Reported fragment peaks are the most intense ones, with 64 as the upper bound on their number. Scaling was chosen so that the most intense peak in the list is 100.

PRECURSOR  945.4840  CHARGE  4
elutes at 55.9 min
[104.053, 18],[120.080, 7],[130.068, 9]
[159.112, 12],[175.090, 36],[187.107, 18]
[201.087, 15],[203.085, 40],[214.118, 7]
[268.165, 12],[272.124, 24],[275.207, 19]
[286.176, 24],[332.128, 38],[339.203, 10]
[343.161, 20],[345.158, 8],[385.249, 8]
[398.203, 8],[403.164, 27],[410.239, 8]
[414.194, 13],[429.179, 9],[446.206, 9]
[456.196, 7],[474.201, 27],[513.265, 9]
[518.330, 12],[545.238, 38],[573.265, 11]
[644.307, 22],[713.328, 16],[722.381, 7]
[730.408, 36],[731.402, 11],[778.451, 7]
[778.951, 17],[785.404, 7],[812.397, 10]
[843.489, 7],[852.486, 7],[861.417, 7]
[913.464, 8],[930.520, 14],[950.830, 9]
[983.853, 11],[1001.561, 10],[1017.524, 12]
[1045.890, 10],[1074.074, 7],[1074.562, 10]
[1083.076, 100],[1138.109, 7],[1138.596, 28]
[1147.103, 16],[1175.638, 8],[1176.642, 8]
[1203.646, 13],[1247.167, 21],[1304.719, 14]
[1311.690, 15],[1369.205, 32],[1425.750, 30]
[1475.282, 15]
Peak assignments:
275.21 → y(2) +KK
518.33 → y(4) +KD
730.41 → y(6) +PD
843.49 → y(7) +L
930.52 → y(8) +S
1001.56 → y(9) +A
1304.72 → y(12) +GVF
1083.08 → y(19)^2
722.38 → y(19)^3
1147.10 → y(20)^2 +Q
1203.65 → y(21)^2 +L
1247.17 → y(22)^2 +S
1311.69 → y(23)^2 +E
1369.21 → y(24)^2 +D
1425.75 → y(25)^2 +L
950.83 → y(25)^3
1475.28 → y(26)^2 +V
983.85 → y(26)^3
1045.89 → y(28)^3 +SV
203.09 → b(2) +MA
332.13 → b(3) +E
403.16 → b(4) +A
474.20 → b(5) +A
545.24 → b(6) +A
644.31 → b(7) +V
187.11 → y(3)-17^2
1074.07 → y(19)-18^2
1074.56 → y(19)-17^2
1138.11 → y(20)-18^2
1138.60 → y(20)-17^2
456.20 → b(5)-18
713.33 → b(8)-18
812.40 → b(9)-18
175.09 → a(2)
446.21 → a(5)
201.09 → internal AE
214.12 → internal AAA
268.17 → internal VSV-18
272.12 → internal AEA
286.18 → internal VSV
339.20 → internal LQP
343.16 → internal AEAA
104.05 → imm(M)
120.08 → imm(F)
Likeliest peptide: MAEAAAVSVVLDESLQPFMEKIDGVFASLPDKDKK (confidence 0.90)
Modified residues: none
Chemical formula: C168H272N40O54S2
Intensity explained: 82%
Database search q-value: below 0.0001
From protein: Uncharacterized protein (Amuc_0476, B2UNU4)
Residues: 89-123
Taxon: Akkermansia muciniphila
Order not shown by the fragments: M1-A2, S8-V9, P17-D23, G24-F26, P30-D31, K32-D33

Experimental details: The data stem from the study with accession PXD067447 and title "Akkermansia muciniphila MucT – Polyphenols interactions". Organism: Akkermansia muciniphila ATCC BAA-835. The sample: strain: MucT (ATCC BAA-835); material: cells; medium: basal medium; treatment: vehicle control; time: 12 h. Enzyme used for proteolysis: trypsin. Fragmentation: HCD; instrument: Orbitrap Exploris 480.